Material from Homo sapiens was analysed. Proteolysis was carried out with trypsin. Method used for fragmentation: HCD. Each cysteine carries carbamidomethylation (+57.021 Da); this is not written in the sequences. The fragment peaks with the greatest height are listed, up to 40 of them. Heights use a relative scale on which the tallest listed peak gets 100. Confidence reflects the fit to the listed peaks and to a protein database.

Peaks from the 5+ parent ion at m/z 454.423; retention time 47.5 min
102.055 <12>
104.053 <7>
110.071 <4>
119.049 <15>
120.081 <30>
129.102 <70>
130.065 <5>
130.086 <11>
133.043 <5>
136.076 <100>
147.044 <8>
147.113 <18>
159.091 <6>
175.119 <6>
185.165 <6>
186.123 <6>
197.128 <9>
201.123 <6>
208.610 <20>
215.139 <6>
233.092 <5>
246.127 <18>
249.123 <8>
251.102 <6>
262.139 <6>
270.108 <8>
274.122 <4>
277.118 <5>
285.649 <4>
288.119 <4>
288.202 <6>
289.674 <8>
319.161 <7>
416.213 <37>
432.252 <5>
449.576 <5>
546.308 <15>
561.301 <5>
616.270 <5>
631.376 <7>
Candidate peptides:
#1 YDGKWEVEEMKESKLPGDK (tentative)
Observed mass: 2267.079 Da
Fragment ions: [(102.055, "Imm-E"), (104.053, "Imm-M"), (129.102, "y_1-H2O+"), (130.086, "y_1-NH3+"), (136.076, "Imm-Y"), (147.113, "y_1+"), (159.091, "Imm-W"), (186.123, "int GK"), (208.610, "y_4++"), (251.102, "a_2+"), (262.139, "y_2+"), (270.108, "int PGD"), (319.161, "y_3+"), (416.213, "y_4+")]